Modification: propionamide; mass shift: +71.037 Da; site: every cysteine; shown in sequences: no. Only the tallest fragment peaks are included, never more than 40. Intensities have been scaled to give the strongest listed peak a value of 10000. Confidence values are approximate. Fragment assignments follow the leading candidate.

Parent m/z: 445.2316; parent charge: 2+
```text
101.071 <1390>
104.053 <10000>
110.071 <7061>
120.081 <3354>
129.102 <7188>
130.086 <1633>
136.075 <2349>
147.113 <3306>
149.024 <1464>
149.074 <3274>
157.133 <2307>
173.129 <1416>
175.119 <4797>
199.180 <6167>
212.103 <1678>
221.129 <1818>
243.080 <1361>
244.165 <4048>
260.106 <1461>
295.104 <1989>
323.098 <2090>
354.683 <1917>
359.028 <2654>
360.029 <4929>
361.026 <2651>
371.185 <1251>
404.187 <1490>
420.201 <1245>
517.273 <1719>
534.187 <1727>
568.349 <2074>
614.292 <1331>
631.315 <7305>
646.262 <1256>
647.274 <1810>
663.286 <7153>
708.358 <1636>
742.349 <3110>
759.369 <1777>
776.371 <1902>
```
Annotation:
* 104.053 = immonium M
* 175.119 = y1
* 199.180 = a2
* 420.201 = y3
* 646.262 = y5-NH3
* 663.286 = y5
* 776.371 = y6
Call: LLNEMNR
Estimated confidence: strong
Chemical formula: C36H64N12O12S; Calculated mass: 888.4487 Da; Error: -0.1 ppm; Matched intensity: 27%; Bonds covered: 4 of 6; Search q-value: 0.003; Protein: Dipeptidase 1 (Dpep1, P31428); Protein's organism: Mus musculus

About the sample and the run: The origin of the sample is Mus musculus. Sample conditions: strain: C2C12A2 myoblast subclone; material: small extracellular vesicles (exosomes) from culture supernatant; extract: ultracentrifugation exosome pellet, SDS-PAGE in-gel trypsin digest. For digestion, trypsin was used. The measurements used Orbitrap Exploris 240 as the mass spectrometer and HCD for fragmentation.